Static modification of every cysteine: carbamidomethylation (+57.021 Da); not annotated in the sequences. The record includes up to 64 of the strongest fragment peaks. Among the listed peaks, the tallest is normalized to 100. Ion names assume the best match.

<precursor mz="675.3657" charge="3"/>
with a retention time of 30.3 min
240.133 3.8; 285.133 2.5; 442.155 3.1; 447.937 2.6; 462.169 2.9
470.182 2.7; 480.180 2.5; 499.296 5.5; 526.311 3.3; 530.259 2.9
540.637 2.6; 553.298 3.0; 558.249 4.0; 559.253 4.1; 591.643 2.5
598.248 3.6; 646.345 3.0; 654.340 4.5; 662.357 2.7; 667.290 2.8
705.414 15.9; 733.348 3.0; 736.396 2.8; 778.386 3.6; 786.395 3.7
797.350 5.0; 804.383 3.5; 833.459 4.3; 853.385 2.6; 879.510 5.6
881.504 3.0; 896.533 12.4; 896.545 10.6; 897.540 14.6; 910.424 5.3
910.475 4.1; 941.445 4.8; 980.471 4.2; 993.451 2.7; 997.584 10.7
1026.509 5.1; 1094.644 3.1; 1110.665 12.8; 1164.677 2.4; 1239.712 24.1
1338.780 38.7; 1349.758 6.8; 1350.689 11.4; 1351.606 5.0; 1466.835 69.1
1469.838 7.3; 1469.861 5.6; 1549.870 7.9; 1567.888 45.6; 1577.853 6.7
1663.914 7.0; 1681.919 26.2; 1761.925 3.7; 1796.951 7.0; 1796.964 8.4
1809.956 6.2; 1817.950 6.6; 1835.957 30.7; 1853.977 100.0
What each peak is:
y19	1853.977
y15	1466.835
y16	1567.888
y13	1338.780
y19-H2O	1835.957
y17	1681.919
y12	1239.712
y14²⁺	705.414
y11	1110.665
y10	997.584
y9	896.545
y18	1796.964
y16-H2O	1549.870
y17-H2O	1663.914
y9-NH3	879.510
y10²⁺	499.296
b6	558.249
b7-NH3	598.248
a6	530.259
Sequence: AVGDNTGAVELTPVAVAAGRR
Conf.: very strong
Mods: none; Formula: C85H146N28O29; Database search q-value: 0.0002; Source protein: Glutathione reductase (gor, P06715); Organism: Escherichia coli; Precursor neutral mass: 2023.075 Da; Termini: one end was not made by the enzyme

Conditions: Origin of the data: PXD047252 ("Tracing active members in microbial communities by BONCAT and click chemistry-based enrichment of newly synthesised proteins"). The study covers Saccharomyces cerevisiae and Escherichia coli str. K-12 substr. W3110. Sample conditions: extract: newly synthesised protein eluate (amino acid-blocked streptavidin beads). Digestion protease: trypsin. The peptides were measured on Bruker Daltonics timsTOF series.